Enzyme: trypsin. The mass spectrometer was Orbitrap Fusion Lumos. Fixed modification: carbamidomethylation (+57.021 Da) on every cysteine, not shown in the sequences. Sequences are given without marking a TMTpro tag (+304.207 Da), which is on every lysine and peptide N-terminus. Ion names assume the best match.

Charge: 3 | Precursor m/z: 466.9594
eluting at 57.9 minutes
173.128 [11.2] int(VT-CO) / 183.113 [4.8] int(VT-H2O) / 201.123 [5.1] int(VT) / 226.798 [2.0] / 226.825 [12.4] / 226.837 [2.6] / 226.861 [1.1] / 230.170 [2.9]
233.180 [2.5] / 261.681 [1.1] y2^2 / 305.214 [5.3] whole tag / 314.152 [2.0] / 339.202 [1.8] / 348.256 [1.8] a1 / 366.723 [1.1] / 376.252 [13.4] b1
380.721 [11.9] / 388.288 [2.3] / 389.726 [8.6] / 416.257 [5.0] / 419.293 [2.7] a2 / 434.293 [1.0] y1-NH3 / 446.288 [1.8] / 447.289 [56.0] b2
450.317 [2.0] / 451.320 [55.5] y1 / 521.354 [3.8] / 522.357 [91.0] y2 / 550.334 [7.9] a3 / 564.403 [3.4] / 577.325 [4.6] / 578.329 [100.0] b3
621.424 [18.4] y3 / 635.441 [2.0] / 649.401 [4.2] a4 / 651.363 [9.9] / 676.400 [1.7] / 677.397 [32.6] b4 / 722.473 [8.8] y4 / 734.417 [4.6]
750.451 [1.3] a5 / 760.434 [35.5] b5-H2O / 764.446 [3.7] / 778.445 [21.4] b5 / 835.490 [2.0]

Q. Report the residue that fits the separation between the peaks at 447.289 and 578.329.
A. Spacing 131.040 -> methionine (M), residue mass 131.040.

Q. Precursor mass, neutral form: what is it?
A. 1397.856 Da, the result of (m/z minus 1.00728) times 3.

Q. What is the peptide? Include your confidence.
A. AAMVTVAK
Confidence: 99%

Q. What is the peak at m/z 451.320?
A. What appears at m/z 451.320 is y1, namely the last residue (K), charge 1+.

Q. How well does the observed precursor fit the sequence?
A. Taking 466.9593 as the calculated m/z, the error equals +0.2 ppm.

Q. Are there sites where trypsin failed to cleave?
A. No missed sites.